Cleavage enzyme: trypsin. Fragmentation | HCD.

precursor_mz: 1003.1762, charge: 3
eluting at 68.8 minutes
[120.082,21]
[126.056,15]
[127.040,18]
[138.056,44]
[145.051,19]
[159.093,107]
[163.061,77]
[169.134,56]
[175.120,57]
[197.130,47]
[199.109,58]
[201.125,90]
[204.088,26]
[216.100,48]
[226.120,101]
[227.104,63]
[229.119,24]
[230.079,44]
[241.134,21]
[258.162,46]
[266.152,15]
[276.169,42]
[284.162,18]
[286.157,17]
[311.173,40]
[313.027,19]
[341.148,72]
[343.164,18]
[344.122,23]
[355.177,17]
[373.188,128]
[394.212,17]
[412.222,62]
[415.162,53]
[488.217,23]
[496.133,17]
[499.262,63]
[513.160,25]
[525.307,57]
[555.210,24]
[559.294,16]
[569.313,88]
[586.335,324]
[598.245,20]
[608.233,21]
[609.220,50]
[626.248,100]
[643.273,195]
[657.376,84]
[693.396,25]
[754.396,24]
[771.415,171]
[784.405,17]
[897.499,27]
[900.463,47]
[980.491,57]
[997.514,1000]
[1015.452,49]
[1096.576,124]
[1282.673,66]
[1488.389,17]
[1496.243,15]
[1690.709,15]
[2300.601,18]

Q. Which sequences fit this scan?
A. DINDNAPQFPVSQISVWVPENAPVNTR
Posterior probability: 99%
Competing matches: none

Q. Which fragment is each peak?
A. y9 = 997.51 | y5 = 586.34 | b6 = 643.27 | y7 = 771.42 | y3-NH3 = 373.19 | y10 = 1096.58 | imm W = 159.09 | internal PQ = 226.12 | b6-NH3 = 626.25 | a2 = 201.13 | y5-NH3 = 569.31 | y6 = 657.38 | internal PEN = 341.15 | y11 = 1282.67 | y9^2+ = 499.26 | internal PE = 227.10 | internal PVSQ = 412.22 | internal PE-CO = 199.11 | y9-NH3 = 980.49 | y1 = 175.12 | internal PVSQI = 525.31 | internal PV-CO = 169.13 | internal NDNA = 415.16 | b9 = 1015.45 | internal SQ = 216.10 | internal PV = 197.13 | y8 = 900.46 | y2-H2O = 258.16 | internal ND = 230.08 | y2 = 276.17 | internal PVN = 311.17 | b2 = 229.12 | y7-NH3 = 754.40 | b5-NH3 = 555.21 | internal NDN = 344.12 | imm F = 120.08 | internal PVS = 284.16 | b3 = 343.16 | internal VW = 286.16 | internal PVS-H2O = 266.15

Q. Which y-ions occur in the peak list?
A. y1, y2, y5, y6, y7, y8, y9, y10 and y11.

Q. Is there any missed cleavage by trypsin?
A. The peptide contains none.

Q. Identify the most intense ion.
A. Peak at m/z 997.514, assigned y9: the last 9 residues (PENAPVNTR), charge 1+.

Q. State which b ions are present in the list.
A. b2, b3, b6 and b9.